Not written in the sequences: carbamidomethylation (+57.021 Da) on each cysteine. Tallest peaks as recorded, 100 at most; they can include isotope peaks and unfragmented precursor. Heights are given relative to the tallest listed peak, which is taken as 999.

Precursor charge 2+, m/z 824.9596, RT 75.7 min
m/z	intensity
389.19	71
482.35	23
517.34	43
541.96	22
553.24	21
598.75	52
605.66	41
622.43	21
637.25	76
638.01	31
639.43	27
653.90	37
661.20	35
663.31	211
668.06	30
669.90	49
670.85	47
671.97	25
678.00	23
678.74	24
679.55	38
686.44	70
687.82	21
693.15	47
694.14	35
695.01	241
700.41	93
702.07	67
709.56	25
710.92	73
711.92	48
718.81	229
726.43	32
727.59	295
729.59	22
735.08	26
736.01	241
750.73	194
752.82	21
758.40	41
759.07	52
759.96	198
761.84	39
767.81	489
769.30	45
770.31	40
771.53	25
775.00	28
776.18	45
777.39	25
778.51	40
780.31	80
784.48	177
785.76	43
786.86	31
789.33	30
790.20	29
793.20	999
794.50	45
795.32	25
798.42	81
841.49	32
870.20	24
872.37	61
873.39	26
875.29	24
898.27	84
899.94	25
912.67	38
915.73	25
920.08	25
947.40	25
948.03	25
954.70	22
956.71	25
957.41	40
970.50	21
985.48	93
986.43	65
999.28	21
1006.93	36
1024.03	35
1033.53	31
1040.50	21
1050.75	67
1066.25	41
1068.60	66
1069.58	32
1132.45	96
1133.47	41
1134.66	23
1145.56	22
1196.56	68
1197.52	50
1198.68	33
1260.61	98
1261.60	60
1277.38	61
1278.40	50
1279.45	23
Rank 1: DLPRVSGFLM[+15.9949]KKEL 99%
Modified residues: oxidation on M10 | Elemental formula: C74H125N19O21S | Calculated mass: 1647.9018 Da | Precursor error: +1.7 ppm | Share of listed intensity explained: 22% | Backbone bonds with an ion: 7 of 13 | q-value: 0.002 | Taxon: Schizosaccharomyces pombe | Observed mass: 1647.905 Da | Residues the ladder does not order: L2-V5, S6-F8, E13-L14
Ion assignments: y3 at 389.19; y4 at 517.34; y6 at 777.39; y9 at 1068.60; y13(2+) at 767.81; b8 at 872.37; b9 at 985.48; b10 at 1132.45; b11 at 1260.61; b12(2+) at 695.01; b8 13C at 873.39; b9 13C at 986.43; y9 13C at 1069.58; b10 13C at 1133.47; b11 13C at 1261.60

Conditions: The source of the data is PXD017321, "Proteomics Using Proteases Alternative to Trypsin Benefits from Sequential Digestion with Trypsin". Source organism: Schizosaccharomyces pombe OY26. Experimental condition: strain: oy26; material: whole cell lysate; extract: in-gel digest with AspN. Proteolysis was carried out with Asp-N. The measurements used LTQ Orbitrap Elite as the mass spectrometer and CID for fragmentation. Fragments were measured at unit resolution, so match them within 0.5 m/z.